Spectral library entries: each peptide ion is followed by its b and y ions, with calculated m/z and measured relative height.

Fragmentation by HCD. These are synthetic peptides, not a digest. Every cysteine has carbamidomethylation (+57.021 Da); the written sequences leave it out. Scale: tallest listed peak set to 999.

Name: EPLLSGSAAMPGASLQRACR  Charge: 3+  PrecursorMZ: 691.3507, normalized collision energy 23
227.103 7 b2
340.187 21 b3
453.271 36 b4
540.303 18 b5
558.291 113 y10++
623.811 75 y11++
659.329 184 y12++
694.848 167 y13++
738.364 141 y14++
766.875 717 y15++
810.391 999 y16++
866.933 142 y17++
923.475 96 y18++

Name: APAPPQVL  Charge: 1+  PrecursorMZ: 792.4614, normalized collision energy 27
132.102 7 y1
169.097 30 b2
240.134 13 b3
337.187 63 b4
359.229 6 y3
434.240 9 b5
456.282 57 y4
553.334 999 y5
562.298 53 b6
624.372 57 y6
661.367 154 b7
721.424 29 y7

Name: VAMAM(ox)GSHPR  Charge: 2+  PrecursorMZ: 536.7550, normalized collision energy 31
171.113 542 b2
175.119 66 y1
272.172 681 y2
302.153 238 b3
350.663 228 y6++
373.190 86 b4
386.182 446 y7++
409.231 161 y3
451.702 999 y8++
487.221 609 y9++
496.263 94 y4
553.284 781 y5
577.247 21 b6
700.320 548 y6
771.357 826 y7
801.338 110 b8
902.397 530 y8
973.434 138 y9

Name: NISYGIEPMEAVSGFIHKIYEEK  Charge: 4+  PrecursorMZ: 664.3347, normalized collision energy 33
147.113 260 y1
228.134 473 b2
276.155 203 y2
473.753 133 y7++
535.251 229 b5
568.261 158 y4
626.654 534 y16+++
632.340 304 y10++
648.335 258 b6
675.856 789 y11++
681.345 190 y5
725.390 495 y12++
760.909 655 y13++
809.440 205 y6
825.430 828 y14++
890.951 337 y15++
939.477 999 y16++
946.499 268 y7
1003.998 218 y17++
1350.705 207 y11

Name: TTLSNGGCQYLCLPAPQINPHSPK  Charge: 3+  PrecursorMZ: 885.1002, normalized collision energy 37
147.113 144 y1
203.103 404 b2
244.166 437 y2
316.187 44 b3
331.198 477 y3
468.257 234 y4
509.277 439 y9++
565.309 999 y5
574.283 48 b6
593.322 79 y11++
631.305 66 b7
679.352 285 y6
792.436 264 y7
919.394 165 b9
920.495 67 y8
1017.548 839 y9
1082.457 93 b10
1088.585 142 y10
1185.637 898 y11
1298.722 88 y12
1458.752 88 y13

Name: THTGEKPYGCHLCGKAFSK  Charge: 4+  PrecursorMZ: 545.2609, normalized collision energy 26
147.113 36 y1
226.629 7 y4++
234.145 23 y2
239.114 346 b2
327.664 9 b6++
340.162 49 b3
376.190 20 b7++
399.202 22 y7++
423.521 24 b11+++
452.250 14 y4
455.744 100 y8++
457.722 13 b8++
461.215 30 b12+++
508.908 274 y13+++
514.559 18 b13+++
524.274 26 y9++
526.226 82 b5
551.606 18 y14+++
576.264 17 b15+++
580.345 9 y5
604.289 10 y10++
613.627 123 y16+++
632.800 62 y11++
634.777 106 b11++
637.367 55 y6
647.310 999 y17+++
648.966 12 b17+++
654.321 71 b6
677.977 59 b18+++
691.320 9 b12++
692.996 12 y18+++
714.332 65 y12++
762.858 259 y13++
797.397 93 y7
826.905 9 y14++
910.482 19 y8
1131.489 9 b10

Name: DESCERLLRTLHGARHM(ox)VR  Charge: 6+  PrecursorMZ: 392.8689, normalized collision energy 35
175.119 306 y1
245.077 25 b2
274.187 28 y2
279.644 8 y4++
281.485 16 y7+++
327.172 42 y8+++
364.866 11 y9+++
393.214 999 y6++
398.549 5 y10+++
421.223 26 y3
421.724 184 y7++
450.583 9 y11+++
488.277 12 y12+++
525.972 14 y13+++
597.320 7 y10++

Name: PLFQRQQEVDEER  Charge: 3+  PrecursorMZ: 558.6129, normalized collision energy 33
175.119 92 y1
211.144 132 b2
304.162 103 y2
321.690 9 b5++
358.213 19 b3
385.719 8 b6++
433.204 102 y3
449.748 16 b7++
486.271 17 b4
514.270 33 b8++
548.231 60 y4
563.804 14 b9++
594.784 43 y9++
647.299 68 y5
658.813 154 y10++
732.347 999 y11++
776.342 39 y6
788.889 513 y12++
904.401 24 y7
1032.459 31 y8

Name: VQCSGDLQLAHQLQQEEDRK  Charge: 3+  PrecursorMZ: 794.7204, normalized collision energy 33
228.134 568 b2
303.214 171 y2
388.165 91 b3
418.241 80 y3
547.283 61 y4
655.826 126 y10++
676.326 69 y5
691.345 78 y11++
747.887 107 y12++
804.385 120 y6
811.916 71 y13++
868.458 260 y14++
925.971 65 y15++
932.443 108 y7
954.482 253 y16++
997.998 444 y17++
1045.527 188 y8
1078.013 999 y18++
1173.586 162 y9
1310.645 175 y10
1381.682 136 y11
1494.766 57 y12
1622.824 10 y13

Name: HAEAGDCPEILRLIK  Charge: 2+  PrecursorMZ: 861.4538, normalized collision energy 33
147.113 161 y1
209.103 999 b2
338.146 251 b3
409.183 161 b4
581.231 180 b6
675.317 127 b12++
731.859 219 b13++
788.401 208 b14++
981.646 244 y8
1141.676 490 y9
1256.703 118 y10
1313.725 264 y11
1513.804 352 y13
1584.841 216 y14

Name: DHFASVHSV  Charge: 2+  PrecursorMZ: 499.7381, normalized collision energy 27
118.086 12 y1
205.118 161 y2
253.093 999 b2
342.177 218 y3
397.683 522 b7++
400.162 287 b3
441.199 395 b8++
442.225 194 y8++
471.199 97 b4
528.278 90 y5
558.231 55 b5
599.315 268 y6
657.299 116 b6
746.383 503 y7
794.358 62 b7